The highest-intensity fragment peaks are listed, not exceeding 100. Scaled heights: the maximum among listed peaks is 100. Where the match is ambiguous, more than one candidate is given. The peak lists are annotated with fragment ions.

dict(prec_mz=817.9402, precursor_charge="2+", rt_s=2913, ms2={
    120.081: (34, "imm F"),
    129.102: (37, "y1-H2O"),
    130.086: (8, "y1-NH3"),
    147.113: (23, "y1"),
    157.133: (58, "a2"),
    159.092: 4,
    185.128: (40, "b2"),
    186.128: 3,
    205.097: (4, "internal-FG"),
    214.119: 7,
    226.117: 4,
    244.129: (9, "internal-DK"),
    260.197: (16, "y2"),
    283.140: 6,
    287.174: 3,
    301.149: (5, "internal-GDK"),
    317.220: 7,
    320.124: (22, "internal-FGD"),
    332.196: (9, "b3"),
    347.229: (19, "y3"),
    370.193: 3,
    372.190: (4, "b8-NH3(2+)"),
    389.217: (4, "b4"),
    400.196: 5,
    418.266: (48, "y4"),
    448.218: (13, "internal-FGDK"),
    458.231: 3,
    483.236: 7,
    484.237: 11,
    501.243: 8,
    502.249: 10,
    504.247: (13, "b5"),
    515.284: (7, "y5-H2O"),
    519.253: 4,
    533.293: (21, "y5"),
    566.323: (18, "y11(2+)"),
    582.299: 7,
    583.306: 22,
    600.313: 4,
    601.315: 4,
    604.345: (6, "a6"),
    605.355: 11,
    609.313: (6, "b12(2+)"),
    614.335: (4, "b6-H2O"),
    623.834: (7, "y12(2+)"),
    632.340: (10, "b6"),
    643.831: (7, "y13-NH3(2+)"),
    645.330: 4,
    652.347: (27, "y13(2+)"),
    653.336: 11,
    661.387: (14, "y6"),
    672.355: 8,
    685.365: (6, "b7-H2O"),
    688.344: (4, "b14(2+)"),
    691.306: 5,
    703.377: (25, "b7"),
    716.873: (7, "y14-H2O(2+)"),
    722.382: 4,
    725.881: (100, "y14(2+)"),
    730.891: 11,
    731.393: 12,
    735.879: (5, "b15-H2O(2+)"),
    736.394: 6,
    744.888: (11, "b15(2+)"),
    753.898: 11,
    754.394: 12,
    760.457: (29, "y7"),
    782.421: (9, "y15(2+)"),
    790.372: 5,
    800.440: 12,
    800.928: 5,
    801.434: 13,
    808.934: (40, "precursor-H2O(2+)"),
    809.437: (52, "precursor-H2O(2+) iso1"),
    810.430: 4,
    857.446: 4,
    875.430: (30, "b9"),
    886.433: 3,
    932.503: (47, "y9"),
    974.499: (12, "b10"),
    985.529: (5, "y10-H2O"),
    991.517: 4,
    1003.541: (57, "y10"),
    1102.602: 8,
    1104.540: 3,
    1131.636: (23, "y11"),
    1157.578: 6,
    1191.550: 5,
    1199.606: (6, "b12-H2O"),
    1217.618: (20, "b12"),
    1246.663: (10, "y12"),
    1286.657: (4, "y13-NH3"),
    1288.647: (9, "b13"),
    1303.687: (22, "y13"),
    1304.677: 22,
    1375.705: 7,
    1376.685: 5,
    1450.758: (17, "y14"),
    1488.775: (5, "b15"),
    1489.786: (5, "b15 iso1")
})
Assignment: AIFGDKAGDVKDASLK (prob. 99%)
PTMs: none | Share of listed intensity explained: 76% | Bond coverage: 14 of 15 | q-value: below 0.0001 | Measured neutral mass: 1633.866 Da | Residues the ladder does not order: G8-D9

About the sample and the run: Digestion enzyme: trypsin. Instrument: Orbitrap Exploris 480; fragmentation: HCD.